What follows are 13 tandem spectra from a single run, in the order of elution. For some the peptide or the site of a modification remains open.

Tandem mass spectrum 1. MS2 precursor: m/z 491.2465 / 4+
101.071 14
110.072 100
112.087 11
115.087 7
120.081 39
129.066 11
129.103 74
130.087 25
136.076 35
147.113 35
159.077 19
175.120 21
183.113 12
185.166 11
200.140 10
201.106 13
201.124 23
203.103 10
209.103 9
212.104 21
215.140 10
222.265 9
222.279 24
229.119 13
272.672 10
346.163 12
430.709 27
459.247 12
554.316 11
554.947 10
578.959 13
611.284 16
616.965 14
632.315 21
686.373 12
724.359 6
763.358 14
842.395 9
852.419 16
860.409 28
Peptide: IN[Deamidated]ATSHVIQHPMYGAGHK, high
Formula: C86H132N26O25S; Mass error: -0.4 ppm
Peaks accounted for: 101.071 [imm. Q], 110.072 [imm. H], 129.066 [int GA], 129.103 [y1-H2O+], 130.087 [y1-NH3+], 136.076 [imm. Y], 147.113 [y1+], 201.124 [a2+], 229.119 [b2+], 430.709 [y8++], 554.947 [y15+++], 616.965 [y17+++], 632.315 [y6+], 724.359 [b7+], 763.358 [y7+], 860.409 [y8+]

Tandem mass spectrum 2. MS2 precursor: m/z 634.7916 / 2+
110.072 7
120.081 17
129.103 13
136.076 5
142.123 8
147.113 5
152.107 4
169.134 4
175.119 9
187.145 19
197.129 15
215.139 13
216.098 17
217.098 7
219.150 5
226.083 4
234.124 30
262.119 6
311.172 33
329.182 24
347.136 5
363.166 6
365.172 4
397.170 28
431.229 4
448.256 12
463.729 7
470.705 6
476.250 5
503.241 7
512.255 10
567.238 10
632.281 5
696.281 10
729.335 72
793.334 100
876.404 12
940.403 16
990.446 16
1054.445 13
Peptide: LTNFPEMM[Oxidation]NR, low; else LTNFPEM[Oxidation]MNR, low
The fragments leave the site open.
Peaks accounted for, taking the likeliest candidate: 120.081 [imm. F], 175.119 [y1+], 187.145 [a2+], 197.129 [b2-H2O+], 215.139 [b2+], 216.098 [int TN], 234.124 [int NF-CO], 262.119 [int NF], 311.172 [b3-H2O+], 329.182 [b3+], 363.166 [int TNF], 365.172 [y6-CH4SO++], 397.170 [y6++], 448.256 [a4+], 470.705 [y7++], 476.250 [b4+], 503.241 [y4-CH4SO+], 567.238 [y4+], 632.281 [y5-CH4SO+], 696.281 [y5+], 729.335 [y6-CH4SO+], 793.334 [y6+], 876.404 [y7-CH4SO+], 940.403 [y7+], 990.446 [y8-CH4SO+], 1054.445 [y8+]

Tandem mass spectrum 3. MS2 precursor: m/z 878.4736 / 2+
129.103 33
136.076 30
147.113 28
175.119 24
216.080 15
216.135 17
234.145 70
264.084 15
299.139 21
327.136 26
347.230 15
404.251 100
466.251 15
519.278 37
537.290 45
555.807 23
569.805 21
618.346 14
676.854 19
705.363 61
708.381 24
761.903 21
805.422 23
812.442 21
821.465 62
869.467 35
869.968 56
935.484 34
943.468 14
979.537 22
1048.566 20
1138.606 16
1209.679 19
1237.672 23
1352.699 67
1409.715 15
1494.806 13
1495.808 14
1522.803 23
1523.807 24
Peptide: VREHSVLGPYVDGLSK, very high
Formula: C78H126N22O24; Mass error: +0.6 ppm
Peaks accounted for: 129.103 [y1-H2O+], 136.076 [imm. Y], 147.113 [y1+], 216.135 [y2-H2O+], 234.145 [y2+], 347.230 [y3+], 404.251 [y4+], 519.278 [y5+], 569.805 [b10++], 618.346 [y6+], 676.854 [b12++], 705.363 [b13++], 708.381 [b6+], 761.903 [b14++], 805.422 [b15++], 821.465 [b7+], 869.467 [p-H2O++], 869.968 [p-NH3++], 935.484 [y9+], 1048.566 [y10+], 1138.606 [b10+], 1209.679 [a11+], 1237.672 [b11+], 1352.699 [b12+], 1409.715 [b13+], 1494.806 [a14+], 1495.808 [a14+ 13C], 1522.803 [b14+], 1523.807 [b14+ 13C]

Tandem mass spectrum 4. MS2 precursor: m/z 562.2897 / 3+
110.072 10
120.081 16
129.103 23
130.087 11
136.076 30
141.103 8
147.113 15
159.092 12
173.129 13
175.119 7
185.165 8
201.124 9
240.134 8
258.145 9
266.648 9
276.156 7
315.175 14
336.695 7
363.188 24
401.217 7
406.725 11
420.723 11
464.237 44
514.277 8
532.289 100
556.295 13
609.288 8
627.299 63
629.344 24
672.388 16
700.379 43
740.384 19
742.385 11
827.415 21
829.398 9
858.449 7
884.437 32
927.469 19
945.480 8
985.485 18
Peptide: FRLDPATGSLYTSEK, very high
Formula: C75H117N19O25; Mass error: +0.3 ppm
Peaks accounted for: 120.081 [imm. F], 129.103 [y1-H2O+], 130.087 [y1-NH3+], 136.076 [imm. Y], 147.113 [y1+], 173.129 [int SL-CO], 201.124 [int SL], 258.145 [y2-H2O+], 266.648 [b4++], 276.156 [y2+], 315.175 [b5++], 363.188 [y3+], 401.217 [b7++], 420.723 [b8-H2O++], 464.237 [y4+], 514.277 [b4-H2O+], 532.289 [b4+], 609.288 [y5-H2O+], 627.299 [y5+], 629.344 [b5+], 672.388 [a6+], 700.379 [b6+], 740.384 [y6+], 827.415 [y7+], 858.449 [b8+], 884.437 [y8+], 927.469 [b9-H2O+], 945.480 [b9+], 985.485 [y9+]

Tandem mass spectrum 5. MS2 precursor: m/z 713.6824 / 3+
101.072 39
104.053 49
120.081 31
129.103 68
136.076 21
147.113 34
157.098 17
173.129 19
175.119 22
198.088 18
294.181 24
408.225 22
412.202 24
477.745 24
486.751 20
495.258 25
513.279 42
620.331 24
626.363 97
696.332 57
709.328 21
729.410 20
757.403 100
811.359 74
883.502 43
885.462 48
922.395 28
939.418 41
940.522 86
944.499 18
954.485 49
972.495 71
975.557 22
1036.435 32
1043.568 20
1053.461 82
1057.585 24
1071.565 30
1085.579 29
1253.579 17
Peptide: IRNELMQSLNQDSNSNFK as its M+1 isotope, high
Formula: C88H144N28O32S
Peaks accounted for: 101.072 [imm. Q], 104.053 [imm. M], 120.081 [imm. F], 129.103 [y1-H2O+], 147.113 [y1+], 294.181 [y2+], 408.225 [y3+], 477.745 [b8-H2O++], 486.751 [b8++], 495.258 [y4+], 513.279 [b4+], 626.363 [b5+], 696.332 [y6+], 729.410 [a6+], 757.403 [b6+], 811.359 [y7+], 885.462 [b7+], 922.395 [y8-NH3+], 939.418 [y8+], 944.499 [a8+], 954.485 [b8-H2O+], 972.495 [b8+], 1036.435 [y9-NH3+], 1053.461 [y9+], 1057.585 [a9+], 1085.579 [b9+], 1253.579 [y11+]

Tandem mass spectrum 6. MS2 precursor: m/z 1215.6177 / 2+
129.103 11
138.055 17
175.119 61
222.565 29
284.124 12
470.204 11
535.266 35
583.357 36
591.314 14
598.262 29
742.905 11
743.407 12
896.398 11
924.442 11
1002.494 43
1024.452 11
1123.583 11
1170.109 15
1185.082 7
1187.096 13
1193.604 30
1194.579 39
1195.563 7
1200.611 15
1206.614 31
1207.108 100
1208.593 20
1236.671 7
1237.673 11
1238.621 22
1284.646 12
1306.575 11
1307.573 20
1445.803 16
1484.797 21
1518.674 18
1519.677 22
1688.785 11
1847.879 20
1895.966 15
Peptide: ALIERPSQNNIGIQTMEC[Carbamidomethyl]SLR, high
Formula: C100H172N32O34S2; Mass error: +2.2 ppm
Peaks accounted for: 175.119 [y1+], 535.266 [y4+], 583.357 [b5+], 896.398 [y7+], 924.442 [y16++], 1002.494 [y17++], 1024.452 [y8+], 1123.583 [b10+], 1206.614 [p-H2O++], 1207.108 [p-NH3++], 1236.671 [b11+], 1237.673 [b11+ 13C], 1847.879 [y16+], 1895.966 [b17+]

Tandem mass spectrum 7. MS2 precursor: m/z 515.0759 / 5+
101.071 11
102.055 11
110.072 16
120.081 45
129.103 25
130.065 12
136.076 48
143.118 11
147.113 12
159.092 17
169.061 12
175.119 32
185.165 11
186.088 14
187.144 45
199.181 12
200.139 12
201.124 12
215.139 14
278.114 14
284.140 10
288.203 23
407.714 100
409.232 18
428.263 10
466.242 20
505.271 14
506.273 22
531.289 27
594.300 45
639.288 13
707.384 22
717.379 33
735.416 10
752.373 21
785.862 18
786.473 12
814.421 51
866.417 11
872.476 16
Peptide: GQEKPLQNIEPDLVHHLTFQAR as its M+1 isotope, high
Formula: C114H180N34O34
Peaks accounted for: 101.071 [imm. Q], 102.055 [imm. E], 110.072 [imm. H], 120.081 [imm. F], 169.061 [b2-NH3+], 175.119 [y1+], 186.088 [b2+], 505.271 [y8++], 735.416 [y6+], 872.476 [y7+]

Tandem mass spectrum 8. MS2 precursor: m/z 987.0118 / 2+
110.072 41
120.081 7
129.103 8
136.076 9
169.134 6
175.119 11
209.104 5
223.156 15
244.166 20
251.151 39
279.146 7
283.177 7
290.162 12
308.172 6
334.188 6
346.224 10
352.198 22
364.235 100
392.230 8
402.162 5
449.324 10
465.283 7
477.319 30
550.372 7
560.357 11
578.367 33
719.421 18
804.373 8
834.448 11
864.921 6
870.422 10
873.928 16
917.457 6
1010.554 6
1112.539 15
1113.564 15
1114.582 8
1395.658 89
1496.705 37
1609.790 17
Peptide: LIHLTPADYDDFVNAIR, very high
Formula: C90H137N23O27; Mass error: +1.8 ppm
Peaks accounted for: 110.072 [imm. H], 120.081 [imm. F], 136.076 [imm. Y], 175.119 [y1+], 223.156 [int IH-CO], 251.151 [int IH], 334.188 [int HLT-H2O], 346.224 [b3-H2O+], 352.198 [int HLT], 364.235 [b3+], 449.324 [a4+], 465.283 [int IHLT], 477.319 [b4+], 550.372 [a5+], 560.357 [b5-H2O+], 578.367 [b5+], 719.421 [y6+], 834.448 [y7+], 864.921 [y15-H2O++], 873.928 [y15++], 1112.539 [y9+], 1395.658 [y12+], 1496.705 [y13+], 1609.790 [y14+]

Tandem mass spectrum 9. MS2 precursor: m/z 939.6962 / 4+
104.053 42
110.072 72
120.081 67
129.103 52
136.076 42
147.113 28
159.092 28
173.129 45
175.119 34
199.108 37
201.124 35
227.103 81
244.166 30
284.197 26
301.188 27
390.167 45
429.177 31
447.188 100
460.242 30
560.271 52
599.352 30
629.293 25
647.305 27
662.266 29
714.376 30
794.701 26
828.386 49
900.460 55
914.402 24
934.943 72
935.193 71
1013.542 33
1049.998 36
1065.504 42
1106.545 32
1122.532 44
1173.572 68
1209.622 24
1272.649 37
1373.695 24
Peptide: [Acetyl]-EGYGLSWNSNLSGHLLSASDDHTVC[Carbamidomethyl]LWDINAGPK, high
Formula: C164H243N45O55S; Mass error: +6.3 ppm
Peaks accounted for: 110.072 [imm. H], 129.103 [y1-H2O+], 136.076 [imm. Y], 147.113 [y1+], 159.092 [imm. W], 173.129 [int LS-CO], 201.124 [int LS], 244.166 [y2+], 301.188 [y3+], 599.352 [y6+], 714.376 [y7+], 900.460 [y8+], 935.193 [p-H2O++++], 1013.542 [y9+], 1049.998 [y19++], 1065.504 [y29+++], 1106.545 [y20++], 1173.572 [y10+], 1272.649 [y11+], 1373.695 [y12+]

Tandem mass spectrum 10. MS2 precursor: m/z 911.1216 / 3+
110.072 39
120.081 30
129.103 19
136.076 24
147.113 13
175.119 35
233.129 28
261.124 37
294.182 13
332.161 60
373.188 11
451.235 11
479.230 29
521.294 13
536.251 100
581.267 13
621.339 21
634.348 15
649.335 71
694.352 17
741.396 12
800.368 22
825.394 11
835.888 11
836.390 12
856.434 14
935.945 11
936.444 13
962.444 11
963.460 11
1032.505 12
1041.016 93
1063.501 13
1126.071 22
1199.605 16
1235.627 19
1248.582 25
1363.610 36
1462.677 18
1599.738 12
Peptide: [Acetyl]-YGAFGLPITVAHVDGQTHMLFGSDR, high
Formula: C123H183N33O36S; Mass error: +7.5 ppm
Peaks accounted for: 110.072 [imm. H], 120.081 [imm. F], 136.076 [imm. Y], 175.119 [y1+], 581.267 [y5+], 694.352 [y6+], 800.368 [y14++], 825.394 [y7+], 835.888 [y15++], 836.390 [y15++ 13C], 935.945 [y17++], 936.444 [y17++ 13C], 962.444 [y8+], 1032.505 [y19-NH3++], 1041.016 [y19++], 1063.501 [y9+], 1126.071 [y21++], 1199.605 [y22++], 1248.582 [y11+], 1363.610 [y12+], 1462.677 [y13+], 1599.738 [y14+]

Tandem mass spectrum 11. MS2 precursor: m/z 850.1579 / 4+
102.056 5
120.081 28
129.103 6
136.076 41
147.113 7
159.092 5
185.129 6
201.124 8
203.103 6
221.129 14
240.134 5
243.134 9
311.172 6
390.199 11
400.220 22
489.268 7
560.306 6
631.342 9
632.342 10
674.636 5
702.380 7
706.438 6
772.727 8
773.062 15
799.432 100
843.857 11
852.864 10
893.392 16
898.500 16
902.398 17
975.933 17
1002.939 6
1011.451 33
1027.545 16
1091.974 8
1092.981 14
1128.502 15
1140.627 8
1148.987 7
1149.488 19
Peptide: [Acetyl]-DGAHHGPTMWAGTNSGSVFAYALEVPAAAVGGEK, high
Formula: C150H221N41O48S; Mass error: +5.6 ppm
Peaks accounted for: 102.056 [imm. E], 120.081 [imm. F], 129.103 [y1-H2O+], 136.076 [imm. Y], 147.113 [y1+], 159.092 [imm. W], 185.129 [int AL], 240.134 [int PAA], 243.134 [int LE], 311.172 [int PAAA], 390.199 [y4+], 400.220 [y9++], 489.268 [y5+], 560.306 [y6+], 631.342 [y7+], 702.380 [y8+], 799.432 [y9+], 898.500 [y10+], 1027.545 [y11+], 1140.627 [y12+]

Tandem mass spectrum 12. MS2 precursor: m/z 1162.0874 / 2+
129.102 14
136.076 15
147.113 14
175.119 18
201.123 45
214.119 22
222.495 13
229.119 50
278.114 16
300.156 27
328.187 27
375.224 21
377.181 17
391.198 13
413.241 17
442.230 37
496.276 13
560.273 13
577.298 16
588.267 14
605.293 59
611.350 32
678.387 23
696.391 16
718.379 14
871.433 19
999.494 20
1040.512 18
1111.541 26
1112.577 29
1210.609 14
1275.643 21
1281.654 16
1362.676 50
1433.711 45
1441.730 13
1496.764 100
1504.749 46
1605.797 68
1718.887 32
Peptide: DIVNYLTAASYLQMEHVVEK, very high
Formula: C104H163N25O33S; Mass error: +1.6 ppm
Peaks accounted for: 129.102 [y1-H2O+], 136.076 [imm. Y], 147.113 [y1+], 201.123 [a2+], 214.119 [int VN], 229.119 [b2+], 278.114 [int NY], 328.187 [b3+], 375.224 [y3+], 377.181 [int VNY], 391.198 [int NYL], 442.230 [b4+], 577.298 [a5+], 588.267 [b5-NH3+], 605.293 [b5+], 611.350 [y5+], 718.379 [b6+], 871.433 [y7+], 999.494 [y8+], 1112.577 [y9+], 1275.643 [y10+], 1362.676 [y11+], 1433.711 [y12+], 1504.749 [y13+], 1605.797 [y14+], 1718.887 [y15+]

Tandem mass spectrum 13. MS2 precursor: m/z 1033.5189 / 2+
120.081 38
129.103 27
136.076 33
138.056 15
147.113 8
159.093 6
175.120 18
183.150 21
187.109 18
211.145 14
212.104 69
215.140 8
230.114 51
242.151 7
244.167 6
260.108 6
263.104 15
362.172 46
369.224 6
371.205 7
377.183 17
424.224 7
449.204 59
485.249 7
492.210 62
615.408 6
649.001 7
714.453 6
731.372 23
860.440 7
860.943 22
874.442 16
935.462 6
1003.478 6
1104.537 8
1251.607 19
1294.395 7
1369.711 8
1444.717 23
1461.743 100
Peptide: [Carbamyl]-SVFDIPIFTEEFLNHSK, very high
Formula: C96H140N22O29; Mass error: +3.7 ppm
Peaks accounted for: 120.081 [imm. F], 129.103 [y1-H2O+], 147.113 [y1+], 183.150 [int IP-CO], 211.145 [int IP], 212.104 [b2-H2O+], 230.114 [b2+], 263.104 [int FD], 362.172 [int VFD], 371.205 [y3+], 377.183 [b3+], 485.249 [y4+], 492.210 [b4+], 731.372 [y12++], 874.442 [y7+], 1104.537 [y9+], 1251.607 [y10+], 1444.717 [y12-NH3+], 1461.743 [y12+]

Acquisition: In terms of species, the sample is from Homo sapiens. Recorded for this sample: material: bladder tissue; method: LC-MS/MS, Q Exactive HF. Proteins were cut into peptides with trypsin. These are HCD spectra.